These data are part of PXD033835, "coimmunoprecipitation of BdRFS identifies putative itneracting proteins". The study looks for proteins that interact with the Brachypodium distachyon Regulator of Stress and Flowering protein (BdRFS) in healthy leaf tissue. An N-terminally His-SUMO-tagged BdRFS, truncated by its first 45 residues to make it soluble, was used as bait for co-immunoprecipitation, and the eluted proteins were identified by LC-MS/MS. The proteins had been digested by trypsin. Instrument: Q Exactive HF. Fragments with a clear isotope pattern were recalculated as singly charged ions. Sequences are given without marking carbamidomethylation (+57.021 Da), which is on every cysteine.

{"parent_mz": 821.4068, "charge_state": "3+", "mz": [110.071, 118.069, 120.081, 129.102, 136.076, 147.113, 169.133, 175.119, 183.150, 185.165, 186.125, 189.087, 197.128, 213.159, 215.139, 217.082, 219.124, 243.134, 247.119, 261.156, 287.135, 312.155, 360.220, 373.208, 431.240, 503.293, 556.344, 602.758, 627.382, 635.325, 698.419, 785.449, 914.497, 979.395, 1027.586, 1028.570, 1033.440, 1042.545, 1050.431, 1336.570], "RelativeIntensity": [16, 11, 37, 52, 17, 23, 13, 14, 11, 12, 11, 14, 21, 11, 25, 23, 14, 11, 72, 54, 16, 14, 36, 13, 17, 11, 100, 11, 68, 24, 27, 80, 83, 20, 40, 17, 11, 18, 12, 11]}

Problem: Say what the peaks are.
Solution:
- 120.081: imm(F)
- 129.102: y1-H2O
- 147.113: y1
- 169.133: int PV-CO
- 185.165: int VL-CO
- 186.125: y2-H2O
- 189.087: a2
- 197.128: int PV
- 213.159: int VL
- 215.139: int LE-CO
- 217.082: b2
- 243.134: int LE
- 261.156: y3
- 287.135: int TAN
- 360.220: y4
- 556.344: y6
- 627.382: y7
- 698.419: y8
- 785.449: y9
- 914.497: y10
- 979.395: b10
- 1027.586: y11
- 1050.431: b11
- 1336.570: b14

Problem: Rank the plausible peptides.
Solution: SEGGFESDAVATANVLESAAPVVGGK (prob. 99%)

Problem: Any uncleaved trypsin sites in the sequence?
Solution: None.

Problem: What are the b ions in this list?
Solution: b2, b10, b11 and b14.